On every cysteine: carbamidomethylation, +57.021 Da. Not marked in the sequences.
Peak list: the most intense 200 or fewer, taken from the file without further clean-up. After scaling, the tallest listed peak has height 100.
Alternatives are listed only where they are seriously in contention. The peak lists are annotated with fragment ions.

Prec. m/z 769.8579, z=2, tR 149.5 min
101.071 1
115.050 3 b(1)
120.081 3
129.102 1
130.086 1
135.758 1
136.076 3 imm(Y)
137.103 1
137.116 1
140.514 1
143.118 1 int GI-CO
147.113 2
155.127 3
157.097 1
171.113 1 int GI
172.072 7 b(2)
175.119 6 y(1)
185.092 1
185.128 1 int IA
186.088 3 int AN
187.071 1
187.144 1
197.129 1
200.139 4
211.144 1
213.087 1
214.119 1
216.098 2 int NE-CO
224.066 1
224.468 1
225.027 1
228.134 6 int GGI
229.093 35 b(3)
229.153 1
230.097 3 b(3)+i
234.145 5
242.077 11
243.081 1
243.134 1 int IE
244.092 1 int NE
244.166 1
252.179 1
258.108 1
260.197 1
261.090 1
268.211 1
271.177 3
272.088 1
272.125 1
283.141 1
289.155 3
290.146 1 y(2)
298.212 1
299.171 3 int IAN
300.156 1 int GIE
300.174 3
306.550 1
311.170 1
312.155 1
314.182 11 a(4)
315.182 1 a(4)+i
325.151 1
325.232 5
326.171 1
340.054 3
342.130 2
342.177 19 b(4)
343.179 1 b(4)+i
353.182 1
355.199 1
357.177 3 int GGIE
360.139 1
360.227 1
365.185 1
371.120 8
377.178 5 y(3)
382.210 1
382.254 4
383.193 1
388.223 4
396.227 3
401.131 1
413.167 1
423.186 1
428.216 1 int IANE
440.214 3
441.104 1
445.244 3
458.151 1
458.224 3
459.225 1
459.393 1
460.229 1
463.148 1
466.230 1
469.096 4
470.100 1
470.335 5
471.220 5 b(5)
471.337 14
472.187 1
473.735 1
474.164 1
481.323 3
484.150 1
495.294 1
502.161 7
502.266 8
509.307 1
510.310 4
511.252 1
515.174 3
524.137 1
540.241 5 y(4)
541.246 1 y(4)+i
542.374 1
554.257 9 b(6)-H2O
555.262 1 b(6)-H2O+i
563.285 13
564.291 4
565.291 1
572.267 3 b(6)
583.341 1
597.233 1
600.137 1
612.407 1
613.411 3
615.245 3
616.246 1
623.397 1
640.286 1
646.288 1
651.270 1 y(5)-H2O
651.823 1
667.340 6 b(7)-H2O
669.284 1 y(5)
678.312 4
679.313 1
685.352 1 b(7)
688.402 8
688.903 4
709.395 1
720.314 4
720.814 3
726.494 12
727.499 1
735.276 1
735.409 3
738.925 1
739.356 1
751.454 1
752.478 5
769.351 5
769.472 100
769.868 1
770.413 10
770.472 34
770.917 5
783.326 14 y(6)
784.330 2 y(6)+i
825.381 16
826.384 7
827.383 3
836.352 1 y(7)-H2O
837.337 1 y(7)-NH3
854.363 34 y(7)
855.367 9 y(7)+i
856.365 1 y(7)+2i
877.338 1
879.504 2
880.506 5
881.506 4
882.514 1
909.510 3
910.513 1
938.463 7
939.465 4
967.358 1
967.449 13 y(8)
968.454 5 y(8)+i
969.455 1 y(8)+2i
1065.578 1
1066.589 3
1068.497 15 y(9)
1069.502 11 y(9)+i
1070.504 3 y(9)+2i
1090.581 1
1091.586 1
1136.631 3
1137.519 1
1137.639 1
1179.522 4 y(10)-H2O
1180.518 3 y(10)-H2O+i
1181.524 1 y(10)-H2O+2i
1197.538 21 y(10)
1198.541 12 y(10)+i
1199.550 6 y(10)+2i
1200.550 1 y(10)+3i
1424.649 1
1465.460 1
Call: [Carbamyl]-AGGIETIANEYSDR
Conf.: 99%
Other contenders: -
Molecular formula: C63H99N19O26; Calculated monoisotopic mass: 1537.7009 Da; Precursor mass error: +0.2 ppm; Intensity explained: 39%; Bond coverage: 13 of 13; Protein match: Heat shock 70 kDa protein 4 (HSPA4, P34932); Measured neutral mass: 1537.701 Da; Order taken from the database: none

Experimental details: Sample species: Homo sapiens. The sample: material: cells; strain: 143B.TK- and its rho0 derivative (mixed); method: SILAC labelling, Q Exactive; silac mix: rho0 cells versus parental 143B.TK- cells. The peptides come from proteins digested with trypsin. Dissociation method: HCD.